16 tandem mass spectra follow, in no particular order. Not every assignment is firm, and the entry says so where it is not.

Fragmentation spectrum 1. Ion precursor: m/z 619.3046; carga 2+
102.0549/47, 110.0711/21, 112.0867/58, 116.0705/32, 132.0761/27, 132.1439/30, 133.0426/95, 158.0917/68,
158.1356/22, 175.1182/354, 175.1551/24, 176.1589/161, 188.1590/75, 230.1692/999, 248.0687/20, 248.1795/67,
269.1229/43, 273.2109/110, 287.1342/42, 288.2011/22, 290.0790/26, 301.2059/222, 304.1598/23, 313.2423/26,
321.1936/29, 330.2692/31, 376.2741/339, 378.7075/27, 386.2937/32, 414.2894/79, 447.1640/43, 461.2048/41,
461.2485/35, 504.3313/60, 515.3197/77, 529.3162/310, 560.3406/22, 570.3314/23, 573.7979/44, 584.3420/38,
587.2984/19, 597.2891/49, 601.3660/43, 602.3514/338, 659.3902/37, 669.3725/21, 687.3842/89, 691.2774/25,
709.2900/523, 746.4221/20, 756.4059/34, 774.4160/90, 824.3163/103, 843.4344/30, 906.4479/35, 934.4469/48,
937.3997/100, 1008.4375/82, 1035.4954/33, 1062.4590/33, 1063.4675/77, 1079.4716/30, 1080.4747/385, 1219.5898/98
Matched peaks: y1 (175.1182) | y2 (304.1598) | y6 (709.2900) | y7 (824.3163) | y8 (937.3997) | b1 (301.2059) | b2 (414.2894) | b3 (529.3162) | b5 (687.3842) | b6 (774.4160) | b7 (934.4469) | y1-NH3 (158.0917) | y2-NH3 (287.1342) | y3-NH3 (447.1640) | y6-H2O (691.2774) | b5-H2O (669.3725) | b6-H2O (756.4059) | a1 (273.2109) | a2 (386.2937) | a5 (659.3902) | a6 (746.4221) | a7 (906.4479) | imm. E (102.0549) | imm. R-NH3 (112.0867) | imm. C(cam) (133.0426) | whole tag (230.1692)
Hits:
* [+229.1629]-AIDGTSC[+57.0215]ER [very high, 99%]

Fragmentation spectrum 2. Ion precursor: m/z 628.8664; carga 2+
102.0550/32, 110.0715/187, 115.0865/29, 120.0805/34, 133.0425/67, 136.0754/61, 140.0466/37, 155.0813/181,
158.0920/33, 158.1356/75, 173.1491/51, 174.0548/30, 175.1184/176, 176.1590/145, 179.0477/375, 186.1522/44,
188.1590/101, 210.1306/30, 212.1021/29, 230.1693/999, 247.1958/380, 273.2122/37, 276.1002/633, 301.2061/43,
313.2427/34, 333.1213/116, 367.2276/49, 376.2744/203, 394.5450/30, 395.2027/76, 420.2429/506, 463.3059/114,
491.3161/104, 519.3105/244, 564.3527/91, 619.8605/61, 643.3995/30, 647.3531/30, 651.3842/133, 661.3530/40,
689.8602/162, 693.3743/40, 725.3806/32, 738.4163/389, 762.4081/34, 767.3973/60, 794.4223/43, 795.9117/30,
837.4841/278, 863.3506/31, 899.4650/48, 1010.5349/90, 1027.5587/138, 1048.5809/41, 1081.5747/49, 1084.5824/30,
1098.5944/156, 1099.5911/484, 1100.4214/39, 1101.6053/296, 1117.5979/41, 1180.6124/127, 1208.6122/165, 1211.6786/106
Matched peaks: y1 (376.2744) | y2 (463.3059) | y3 (564.3527) | y4 (651.3842) | y5 (738.4163) | y6 (837.4841) | b1 (420.2429) | b2 (519.3105) | b4 (693.3743) | b5 (794.4223) | a2 (491.3161) | precursor-H2O²⁺ (619.8605) | whole tag (230.1693)
Hits:
* [+229.1629]-W[+3.9949]VSSTSK[+229.1629] [high, 90%]

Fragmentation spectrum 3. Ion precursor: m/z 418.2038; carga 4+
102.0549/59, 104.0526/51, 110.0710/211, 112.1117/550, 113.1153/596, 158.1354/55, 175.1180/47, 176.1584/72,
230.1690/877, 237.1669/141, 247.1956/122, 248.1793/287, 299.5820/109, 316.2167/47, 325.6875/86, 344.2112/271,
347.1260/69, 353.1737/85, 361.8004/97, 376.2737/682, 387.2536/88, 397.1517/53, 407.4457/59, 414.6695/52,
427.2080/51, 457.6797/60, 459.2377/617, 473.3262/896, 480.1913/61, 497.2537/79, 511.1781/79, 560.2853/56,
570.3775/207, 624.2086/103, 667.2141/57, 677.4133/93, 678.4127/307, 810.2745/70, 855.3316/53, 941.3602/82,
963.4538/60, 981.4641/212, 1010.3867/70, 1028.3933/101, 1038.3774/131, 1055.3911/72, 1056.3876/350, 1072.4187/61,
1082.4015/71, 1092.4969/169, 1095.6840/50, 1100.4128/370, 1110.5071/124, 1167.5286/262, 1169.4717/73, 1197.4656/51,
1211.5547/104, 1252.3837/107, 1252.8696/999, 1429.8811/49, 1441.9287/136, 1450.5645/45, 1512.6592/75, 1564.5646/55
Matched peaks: y1 (376.2737) | y2 (473.3262) | y2²⁺ (237.1669) | y3 (570.3775) | y7 (1110.5071) | y8 (1211.5547) | b1 (344.2112) | b2 (459.2377) | b3 (560.2853) | b5 (855.3316) | b7 (1100.4128) | b8 (1197.4656) | y7-H2O (1092.4969) | b7-H2O (1082.4015) | a1 (316.2167) | a7 (1072.4187) | a8 (1169.4717) | imm. M (104.0526) | whole tag (230.1690)
Hits:
* [+229.1629]-NDTEQMNPPK[+229.1629] plus a calcium ion in place of two protons (+37.947 Da), site not determined [high, 90%]

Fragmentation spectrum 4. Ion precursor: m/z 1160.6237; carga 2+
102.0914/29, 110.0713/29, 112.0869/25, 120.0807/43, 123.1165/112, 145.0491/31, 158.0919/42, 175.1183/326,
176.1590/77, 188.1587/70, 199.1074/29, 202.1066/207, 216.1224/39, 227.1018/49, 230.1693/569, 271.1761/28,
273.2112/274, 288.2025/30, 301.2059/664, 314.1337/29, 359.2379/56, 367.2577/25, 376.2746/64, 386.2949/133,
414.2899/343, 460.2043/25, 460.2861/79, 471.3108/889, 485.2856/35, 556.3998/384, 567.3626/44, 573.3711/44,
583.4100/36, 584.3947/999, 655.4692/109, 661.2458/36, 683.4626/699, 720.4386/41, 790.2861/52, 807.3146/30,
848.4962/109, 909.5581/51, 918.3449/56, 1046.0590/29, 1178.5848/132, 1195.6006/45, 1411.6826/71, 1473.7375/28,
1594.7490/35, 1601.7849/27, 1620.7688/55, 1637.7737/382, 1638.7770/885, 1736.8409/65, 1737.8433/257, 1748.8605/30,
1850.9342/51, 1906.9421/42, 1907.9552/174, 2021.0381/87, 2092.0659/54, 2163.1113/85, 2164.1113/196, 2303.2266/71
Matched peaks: y1 (175.1183) | y2 (288.2025) | y3 (359.2379) | y4 (460.2861) | y5 (573.3711) | y6 (720.4386) | y7 (848.4962) | y9 (1195.6006) | y11 (1411.6826) | y13 (1637.7737) | y14 (1736.8409) | y16 (1906.9421) | b1 (301.2059) | b2 (414.2899) | b3 (471.3108) | b4 (584.3947) | b5 (683.4626) | b7 (909.5581) | y1-NH3 (158.0919) | y2-NH3 (271.1761) | y9-NH3 (1178.5848) | a1 (273.2112) | a2 (386.2949) | a4 (556.3998) | a5 (655.4692) | internal-PE-CO (199.1074) | internal-PE (227.1018) | internal-PES (314.1337) | internal-PESEW[+31.9898] (661.2458) | internal-PESEW[+31.9898]E (790.2861) | imm. R-NH3 (112.0869) | imm. F (120.0807) | whole tag (230.1693)
Hits:
* [+229.1629]-ALGIVPESEW[+31.9898]EQFITALR [high, 90%]

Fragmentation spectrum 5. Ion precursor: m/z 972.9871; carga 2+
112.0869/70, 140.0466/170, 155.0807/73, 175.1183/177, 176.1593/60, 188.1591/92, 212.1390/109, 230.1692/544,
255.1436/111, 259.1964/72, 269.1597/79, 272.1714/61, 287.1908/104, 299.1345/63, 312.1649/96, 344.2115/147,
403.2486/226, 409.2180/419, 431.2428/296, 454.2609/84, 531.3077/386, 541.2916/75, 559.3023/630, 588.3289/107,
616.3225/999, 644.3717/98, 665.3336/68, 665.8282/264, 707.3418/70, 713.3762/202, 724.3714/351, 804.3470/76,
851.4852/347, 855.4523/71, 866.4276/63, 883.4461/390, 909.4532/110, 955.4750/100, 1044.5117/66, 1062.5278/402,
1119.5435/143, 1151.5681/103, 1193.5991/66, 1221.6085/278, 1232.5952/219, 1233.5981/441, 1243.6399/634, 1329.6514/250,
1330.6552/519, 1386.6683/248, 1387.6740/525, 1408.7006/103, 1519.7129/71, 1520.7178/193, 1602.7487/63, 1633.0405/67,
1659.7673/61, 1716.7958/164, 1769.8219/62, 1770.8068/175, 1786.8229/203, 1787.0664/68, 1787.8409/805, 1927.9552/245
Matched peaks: y1 (175.1183) | y2 (272.1714) | y7 (724.3714) | y11 (1062.5278) | y12 (1119.5435) | y13 (1232.5952) | y14 (1329.6514) | y14²⁺ (665.3336) | y15 (1386.6683) | b1 (287.1908) | b2 (344.2115) | b3 (431.2428) | b4 (559.3023) | b5 (616.3225) | b6 (713.3762) | b8 (883.4461) | b12 (1221.6085) | y2-NH3 (255.1436) | y3-NH3 (312.1649) | y4-NH3 (409.2180) | y7-NH3 (707.3418) | b4-H2O (541.2916) | a1 (259.1964) | a3 (403.2486) | a4 (531.3077) | a5 (588.3289) | a8 (855.4523) | a12 (1193.5991) | internal-GP (155.0807) | internal-P[+15.9949]GQ (299.1345) | imm. R-NH3 (112.0869) | whole tag (230.1692)
Hits:
* [+229.1629]-GGSQGPP[+15.9949]GPP[+15.9949]GAP[+15.9949]GQPGPR [moderate, 70%]

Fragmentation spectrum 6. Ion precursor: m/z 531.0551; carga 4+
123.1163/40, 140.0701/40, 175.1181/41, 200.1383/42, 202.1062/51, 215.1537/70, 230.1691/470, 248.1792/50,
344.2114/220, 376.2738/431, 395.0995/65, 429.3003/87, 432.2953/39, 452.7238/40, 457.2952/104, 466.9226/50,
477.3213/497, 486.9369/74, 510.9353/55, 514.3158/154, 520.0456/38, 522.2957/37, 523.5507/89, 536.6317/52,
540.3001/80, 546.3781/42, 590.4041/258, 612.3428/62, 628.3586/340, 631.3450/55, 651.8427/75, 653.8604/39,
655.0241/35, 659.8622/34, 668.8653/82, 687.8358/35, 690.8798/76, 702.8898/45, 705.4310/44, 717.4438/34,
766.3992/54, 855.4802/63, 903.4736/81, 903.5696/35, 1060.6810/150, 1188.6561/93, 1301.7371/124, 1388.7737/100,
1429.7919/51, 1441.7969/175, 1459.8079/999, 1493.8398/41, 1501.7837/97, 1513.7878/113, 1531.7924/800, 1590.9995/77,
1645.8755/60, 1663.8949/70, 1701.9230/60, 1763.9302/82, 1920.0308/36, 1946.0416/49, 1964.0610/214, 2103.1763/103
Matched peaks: y1 (376.2738) | y2 (477.3213) | y3 (590.4041) | y10²⁺ (690.8798) | y11 (1493.8398) | b2 (344.2114) | b3 (457.2952) | b4 (514.3158) | b5 (628.3586) | b7 (855.4802) | b13 (1531.7924) | b13-H2O (1513.7878) | a3 (429.3003) | whole tag (230.1691)
Hits:
* [+229.1629]-GGIGNINIPILSDLTK[+229.1629] with a calcium ion in place of two protons (+37.947 Da); the site is not settled [high, 90%]

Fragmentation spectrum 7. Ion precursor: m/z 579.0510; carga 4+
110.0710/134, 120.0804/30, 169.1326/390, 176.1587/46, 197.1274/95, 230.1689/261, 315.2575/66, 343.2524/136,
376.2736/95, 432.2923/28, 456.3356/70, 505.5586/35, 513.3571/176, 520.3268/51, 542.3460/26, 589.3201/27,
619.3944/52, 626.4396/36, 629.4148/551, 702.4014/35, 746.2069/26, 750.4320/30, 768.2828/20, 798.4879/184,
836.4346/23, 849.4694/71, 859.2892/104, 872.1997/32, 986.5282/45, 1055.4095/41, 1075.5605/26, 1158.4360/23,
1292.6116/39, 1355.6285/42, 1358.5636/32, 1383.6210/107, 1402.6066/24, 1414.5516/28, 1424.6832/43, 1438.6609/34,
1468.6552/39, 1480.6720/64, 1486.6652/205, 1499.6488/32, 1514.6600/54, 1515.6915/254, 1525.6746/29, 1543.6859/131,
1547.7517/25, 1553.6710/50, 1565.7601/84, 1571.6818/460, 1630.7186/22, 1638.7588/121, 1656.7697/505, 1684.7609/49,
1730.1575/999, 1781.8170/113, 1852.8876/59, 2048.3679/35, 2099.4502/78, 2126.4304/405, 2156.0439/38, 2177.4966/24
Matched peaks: nothing assigned
Hits: unidentified

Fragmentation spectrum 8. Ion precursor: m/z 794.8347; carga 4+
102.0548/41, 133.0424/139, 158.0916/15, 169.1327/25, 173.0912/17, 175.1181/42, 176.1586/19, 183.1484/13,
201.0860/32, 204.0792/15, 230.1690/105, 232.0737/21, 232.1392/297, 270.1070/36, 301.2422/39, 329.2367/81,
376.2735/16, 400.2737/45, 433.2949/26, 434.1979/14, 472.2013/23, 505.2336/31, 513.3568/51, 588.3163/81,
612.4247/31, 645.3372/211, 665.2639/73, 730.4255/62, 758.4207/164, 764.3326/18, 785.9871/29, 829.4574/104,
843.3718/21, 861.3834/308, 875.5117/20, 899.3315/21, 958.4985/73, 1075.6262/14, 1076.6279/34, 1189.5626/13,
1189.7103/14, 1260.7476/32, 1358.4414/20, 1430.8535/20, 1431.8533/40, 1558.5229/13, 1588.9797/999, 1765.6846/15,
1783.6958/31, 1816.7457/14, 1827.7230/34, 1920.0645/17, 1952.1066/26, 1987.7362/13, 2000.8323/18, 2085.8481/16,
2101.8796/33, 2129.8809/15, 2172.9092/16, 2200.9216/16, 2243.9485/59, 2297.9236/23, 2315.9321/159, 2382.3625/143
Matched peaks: nothing assigned
Hits: no peptide assigned

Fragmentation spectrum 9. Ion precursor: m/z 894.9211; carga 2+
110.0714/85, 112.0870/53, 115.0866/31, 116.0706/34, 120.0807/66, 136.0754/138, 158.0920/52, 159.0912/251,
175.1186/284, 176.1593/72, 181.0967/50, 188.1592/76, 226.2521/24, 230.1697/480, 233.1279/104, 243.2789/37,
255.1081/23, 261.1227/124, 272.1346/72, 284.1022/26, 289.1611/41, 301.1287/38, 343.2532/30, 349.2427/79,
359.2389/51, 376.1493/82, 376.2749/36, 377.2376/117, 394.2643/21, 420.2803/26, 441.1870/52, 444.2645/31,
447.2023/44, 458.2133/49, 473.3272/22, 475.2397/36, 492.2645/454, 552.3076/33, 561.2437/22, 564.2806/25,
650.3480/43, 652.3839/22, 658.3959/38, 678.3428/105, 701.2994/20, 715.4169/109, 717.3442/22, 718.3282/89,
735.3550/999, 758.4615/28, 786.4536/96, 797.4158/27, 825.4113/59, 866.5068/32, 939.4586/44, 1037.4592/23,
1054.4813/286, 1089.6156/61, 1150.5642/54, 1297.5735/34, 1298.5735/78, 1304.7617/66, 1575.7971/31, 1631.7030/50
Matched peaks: y1 (175.1186) | y2 (289.1611) | y3 (475.2397) | y5 (735.3550) | y9 (1297.5735) | b1 (377.2376) | b2 (492.2645) | b3 (678.3428) | b4 (825.4113) | b5 (939.4586) | b6 (1054.4813) | y1-NH3 (158.0920) | y2-NH3 (272.1346) | y3-NH3 (458.2133) | y5-NH3 (718.3282) | b6-NH3 (1037.4592) | a1 (349.2427) | a3 (650.3480) | a4 (797.4158) | internal-PY-CO (233.1279) | internal-PY (261.1227) | internal-WN (301.1287) | internal-DPY (376.1493) | internal-PYW (447.2023) | internal-PYWN (561.2437) | imm. R-NH3 (112.0870) | imm. F (120.0807) | imm. Y (136.0754) | imm. W (159.0912) | whole tag (230.1697)
Hits:
* [+229.1629]-FDWFNDPYWNR [very high, 99%]

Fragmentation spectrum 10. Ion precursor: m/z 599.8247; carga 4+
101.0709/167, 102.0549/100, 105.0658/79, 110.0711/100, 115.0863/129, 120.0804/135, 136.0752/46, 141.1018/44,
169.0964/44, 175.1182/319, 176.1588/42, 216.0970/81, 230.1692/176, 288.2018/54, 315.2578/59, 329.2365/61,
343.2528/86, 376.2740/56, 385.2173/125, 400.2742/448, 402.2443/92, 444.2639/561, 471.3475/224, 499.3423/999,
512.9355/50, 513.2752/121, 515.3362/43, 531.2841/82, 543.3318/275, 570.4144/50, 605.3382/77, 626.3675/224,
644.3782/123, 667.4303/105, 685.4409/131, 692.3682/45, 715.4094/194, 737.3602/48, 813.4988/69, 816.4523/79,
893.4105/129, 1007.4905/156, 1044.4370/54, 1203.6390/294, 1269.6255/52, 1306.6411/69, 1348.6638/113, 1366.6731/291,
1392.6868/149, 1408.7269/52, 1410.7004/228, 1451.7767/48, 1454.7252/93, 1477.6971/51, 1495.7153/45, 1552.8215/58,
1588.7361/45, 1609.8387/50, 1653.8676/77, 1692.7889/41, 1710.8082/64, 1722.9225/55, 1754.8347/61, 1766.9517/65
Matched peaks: y1 (175.1182) | y2 (288.2018) | y3 (402.2443) | y4 (531.2841) | y6 (715.4094) | y7 (816.4523) | b1 (343.2528) | b2 (400.2742) | b3 (499.3423) | b5 (685.4409) | b6 (813.4988) | b11 (1408.7269) | y3-NH3 (385.2173) | y4-H2O (513.2752) | b5-H2O (667.4303) | a1 (315.2578) | a3 (471.3475) | internal-PA-CO (141.1018) | internal-PA (169.0964) | internal-SQ (216.0970) | imm. Q (101.0709) | imm. E (102.0549) | imm. F (120.0804) | whole tag (230.1692)
Hits:
* [+229.1629]-IGVVSQEPALFATTIAENIR, carrying a potassium ion in place of a proton (+37.956 Da) at an undetermined site [high, 90%]

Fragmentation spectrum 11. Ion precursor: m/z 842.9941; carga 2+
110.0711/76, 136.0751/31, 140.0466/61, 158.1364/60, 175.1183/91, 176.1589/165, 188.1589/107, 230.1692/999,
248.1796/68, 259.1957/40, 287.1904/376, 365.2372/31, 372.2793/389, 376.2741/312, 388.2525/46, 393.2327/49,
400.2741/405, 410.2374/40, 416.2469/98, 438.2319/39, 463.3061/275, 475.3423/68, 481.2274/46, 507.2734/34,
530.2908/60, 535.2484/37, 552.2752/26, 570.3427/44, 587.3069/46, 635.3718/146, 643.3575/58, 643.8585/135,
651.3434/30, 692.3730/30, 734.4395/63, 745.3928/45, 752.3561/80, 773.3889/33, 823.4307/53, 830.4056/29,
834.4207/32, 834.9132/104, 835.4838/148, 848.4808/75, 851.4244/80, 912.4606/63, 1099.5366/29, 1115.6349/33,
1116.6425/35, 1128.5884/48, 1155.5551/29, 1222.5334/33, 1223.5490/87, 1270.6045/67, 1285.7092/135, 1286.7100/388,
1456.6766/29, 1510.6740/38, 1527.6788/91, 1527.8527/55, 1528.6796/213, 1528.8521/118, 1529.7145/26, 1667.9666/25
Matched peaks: y1 (376.2741) | y2 (475.3423) | y3 (635.3718) | y4 (734.4395) | y5 (848.4808) | y8 (1115.6349) | y10 (1285.7092) | y10²⁺ (643.3575) | b1 (287.1904) | b2 (400.2741) | b4 (570.3427) | a1 (259.1957) | a2 (372.2793) | internal-P[+15.9949]GPGL (438.2319) | internal-P[+15.9949]GPGLN (552.2752) | whole tag (230.1692) | y8 isotope (1116.6425)
Hits:
* [+229.1629]-GIP[+15.9949]GPGLNVC[+57.0215]VK[+229.1629] [moderate, 75%]

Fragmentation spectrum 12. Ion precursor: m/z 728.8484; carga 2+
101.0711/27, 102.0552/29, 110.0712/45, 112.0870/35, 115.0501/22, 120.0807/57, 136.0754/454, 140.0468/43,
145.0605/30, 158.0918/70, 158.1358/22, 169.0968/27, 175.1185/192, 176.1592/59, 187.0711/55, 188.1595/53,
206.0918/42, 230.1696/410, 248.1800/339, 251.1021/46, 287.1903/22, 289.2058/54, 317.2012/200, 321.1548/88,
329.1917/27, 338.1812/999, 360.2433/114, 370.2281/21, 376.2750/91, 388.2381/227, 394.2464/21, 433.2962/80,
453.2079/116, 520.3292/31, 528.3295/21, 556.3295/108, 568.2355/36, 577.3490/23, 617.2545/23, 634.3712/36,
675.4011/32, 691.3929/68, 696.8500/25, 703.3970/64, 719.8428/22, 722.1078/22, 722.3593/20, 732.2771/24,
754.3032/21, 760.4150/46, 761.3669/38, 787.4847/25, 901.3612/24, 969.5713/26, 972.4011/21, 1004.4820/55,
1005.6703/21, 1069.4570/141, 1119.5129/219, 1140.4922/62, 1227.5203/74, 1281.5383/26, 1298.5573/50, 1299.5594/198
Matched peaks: y1 (175.1185) | y2 (338.1812) | y3 (453.2079) | y4 (568.2355) | y6 (754.3032) | y7 (901.3612) | y8 (972.4011) | y9 (1069.4570) | y10 (1140.4922) | b1 (317.2012) | b2 (388.2381) | b4 (556.3295) | b5 (703.3970) | b6 (760.4150) | b8 (1004.4820) | b9 (1119.5129) | y1-NH3 (158.0918) | y2-NH3 (321.1548) | b2-H2O (370.2281) | a1 (289.2058) | a2 (360.2433) | a4 (528.3295) | a5 (675.4011) | precursor-H2O²⁺ (719.8428) | internal-AP (169.0968) | internal-GE (187.0711) | internal-PAFGED (617.2545) | imm. E (102.0552) | imm. R-NH3 (112.0870) | imm. F (120.0807) | imm. Y (136.0754) | whole tag (230.1696)
Hits:
* [+229.1629]-SAPAFGEDDYR [very high, 99%]

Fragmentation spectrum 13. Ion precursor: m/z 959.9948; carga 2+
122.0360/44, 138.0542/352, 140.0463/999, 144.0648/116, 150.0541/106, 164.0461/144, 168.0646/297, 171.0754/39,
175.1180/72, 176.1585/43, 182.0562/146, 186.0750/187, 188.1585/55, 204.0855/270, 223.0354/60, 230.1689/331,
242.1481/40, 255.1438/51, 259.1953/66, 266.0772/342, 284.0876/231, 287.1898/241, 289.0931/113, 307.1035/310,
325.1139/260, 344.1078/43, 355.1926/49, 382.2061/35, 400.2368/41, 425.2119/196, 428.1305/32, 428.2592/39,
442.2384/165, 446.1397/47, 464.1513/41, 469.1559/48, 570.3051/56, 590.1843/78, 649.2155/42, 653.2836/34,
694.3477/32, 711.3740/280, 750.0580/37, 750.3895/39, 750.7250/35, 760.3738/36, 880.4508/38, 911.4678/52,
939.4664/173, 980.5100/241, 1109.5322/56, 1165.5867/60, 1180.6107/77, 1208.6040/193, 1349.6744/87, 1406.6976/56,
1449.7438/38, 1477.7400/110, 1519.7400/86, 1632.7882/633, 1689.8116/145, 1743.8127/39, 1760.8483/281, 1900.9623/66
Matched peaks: y1 (175.1180) | y4 (442.2384) | y7 (711.3740) | y10 (980.5100) | y12 (1165.5867) | y14 (1349.6744) | y15 (1406.6976) | y16 (1519.7400) | y16²⁺ (760.3738) | y17 (1632.7882) | b1 (287.1898) | b2 (400.2368) | b4 (570.3051) | b8 (939.4664) | b10 (1109.5322) | b11 (1208.6040) | b14 (1477.7400) | y2-NH3 (255.1438) | y4-NH3 (425.2119) | y7-NH3 (694.3477) | a1 (259.1953) | a8 (911.4678) | a11 (1180.6107) | a14 (1449.7438) | whole tag (230.1689)
Hits:
* [+229.1629]-GP[+15.9949]P[+15.9949]GPSGQP[+15.9949]GVP[+15.9949]GVP[+15.9949]GPR [moderate, 75%]

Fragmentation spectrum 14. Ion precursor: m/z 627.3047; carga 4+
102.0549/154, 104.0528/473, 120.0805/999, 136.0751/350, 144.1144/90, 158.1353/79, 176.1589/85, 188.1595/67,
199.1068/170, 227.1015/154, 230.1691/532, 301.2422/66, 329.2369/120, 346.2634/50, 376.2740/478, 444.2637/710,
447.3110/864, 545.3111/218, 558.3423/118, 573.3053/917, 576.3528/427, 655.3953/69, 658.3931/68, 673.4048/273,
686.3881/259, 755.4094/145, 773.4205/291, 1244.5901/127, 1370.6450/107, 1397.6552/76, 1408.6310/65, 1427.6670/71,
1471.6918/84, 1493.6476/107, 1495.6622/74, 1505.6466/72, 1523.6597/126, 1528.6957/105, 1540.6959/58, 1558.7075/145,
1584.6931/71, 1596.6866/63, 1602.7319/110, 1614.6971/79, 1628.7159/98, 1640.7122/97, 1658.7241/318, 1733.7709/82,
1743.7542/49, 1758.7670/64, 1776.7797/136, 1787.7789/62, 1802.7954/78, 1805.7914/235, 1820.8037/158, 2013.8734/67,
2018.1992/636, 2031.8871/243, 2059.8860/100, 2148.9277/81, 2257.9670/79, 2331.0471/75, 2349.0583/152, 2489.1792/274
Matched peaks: nothing assigned
Hits: unknown

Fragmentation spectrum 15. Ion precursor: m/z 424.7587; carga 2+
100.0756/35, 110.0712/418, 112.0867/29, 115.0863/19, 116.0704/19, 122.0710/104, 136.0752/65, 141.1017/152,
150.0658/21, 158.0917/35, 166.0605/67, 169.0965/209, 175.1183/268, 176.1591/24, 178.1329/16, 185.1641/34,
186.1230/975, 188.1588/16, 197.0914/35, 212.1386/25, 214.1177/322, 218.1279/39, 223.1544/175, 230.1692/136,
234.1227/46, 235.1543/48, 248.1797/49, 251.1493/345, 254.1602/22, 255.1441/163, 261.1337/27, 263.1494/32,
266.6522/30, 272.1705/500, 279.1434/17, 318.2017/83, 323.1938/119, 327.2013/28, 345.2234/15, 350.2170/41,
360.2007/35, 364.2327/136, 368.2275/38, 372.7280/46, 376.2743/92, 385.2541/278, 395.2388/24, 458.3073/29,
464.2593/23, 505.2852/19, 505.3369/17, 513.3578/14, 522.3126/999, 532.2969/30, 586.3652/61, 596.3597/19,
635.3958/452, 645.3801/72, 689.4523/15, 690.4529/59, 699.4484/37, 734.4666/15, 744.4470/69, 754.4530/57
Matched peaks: y1 (175.1183) | y2 (272.1705) | y3 (385.2541) | y4 (522.3126) | y5 (635.3958) | y5²⁺ (318.2017) | y6 (734.4666) | b2 (214.1177) | b3 (327.2013) | b4 (464.2593) | y1-NH3 (158.0917) | y2-H2O (254.1602) | y2-NH3 (255.1441) | y3-NH3 (368.2275) | y4-NH3 (505.2852) | b2-NH3 (197.0914) | a2 (186.1230) | internal-IH-CO (223.1544) | internal-IH (251.1493) | internal-VIH (350.2170) | internal-IHI (364.2327) | imm. H (110.0712) | imm. R-NH3 (112.0867)
Hits:
* NVIHIPR [very high, 99%]

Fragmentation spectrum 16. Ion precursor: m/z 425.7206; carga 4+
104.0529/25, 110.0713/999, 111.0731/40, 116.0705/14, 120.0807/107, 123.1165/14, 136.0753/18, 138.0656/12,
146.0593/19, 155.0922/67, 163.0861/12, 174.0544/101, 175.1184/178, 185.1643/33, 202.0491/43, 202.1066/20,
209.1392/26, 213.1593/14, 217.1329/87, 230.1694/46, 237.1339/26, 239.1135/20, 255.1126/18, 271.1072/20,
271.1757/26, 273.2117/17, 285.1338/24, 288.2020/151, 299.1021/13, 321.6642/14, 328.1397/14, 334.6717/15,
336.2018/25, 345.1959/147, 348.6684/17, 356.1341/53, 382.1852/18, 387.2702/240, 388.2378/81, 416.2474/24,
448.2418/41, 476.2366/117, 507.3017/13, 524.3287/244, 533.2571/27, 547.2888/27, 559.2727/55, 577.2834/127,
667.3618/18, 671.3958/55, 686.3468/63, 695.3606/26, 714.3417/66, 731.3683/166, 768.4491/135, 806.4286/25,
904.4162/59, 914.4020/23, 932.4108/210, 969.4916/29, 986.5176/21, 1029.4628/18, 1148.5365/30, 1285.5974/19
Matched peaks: y1 (175.1184) | y2 (288.2020) | y3 (387.2702) | y4 (524.3287) | y5 (671.3958) | y5²⁺ (336.2018) | y6 (768.4491) | y7 (986.5176) | b1 (345.1959) | b2 (476.2366) | b3 (577.2834) | b4 (714.3417) | b5 (932.4108) | b6 (1029.4628) | y2-NH3 (271.1757) | y4-NH3 (507.3017) | y7-NH3 (969.4916) | b3-H2O (559.2727) | b4-H2O²⁺ (348.6684) | b5-H2O (914.4020) | a2 (448.2418) | a4 (686.3468) | a5 (904.4162) | internal-VI-CO (185.1643) | internal-HV-CO (209.1392) | internal-VI (213.1593) | internal-HV (237.1339) | internal-TH (239.1135) | internal-FH (285.1338) | internal-HW[+31.9898]-CO (328.1397) | internal-HW[+31.9898] (356.1341) | internal-PFH (382.1852) | imm. M (104.0529) | imm. H (110.0713) | imm. F (120.0807) | whole tag (230.1694) | imm. H isotope (111.0731)
Hits:
* [+229.1629]-DMTHW[+31.9898]PFHVIR [high, 90%]

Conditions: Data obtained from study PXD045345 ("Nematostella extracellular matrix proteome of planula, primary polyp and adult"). Organism: Nematostella vectensis. The digest was prepared with trypsin. Instrument | Q Exactive.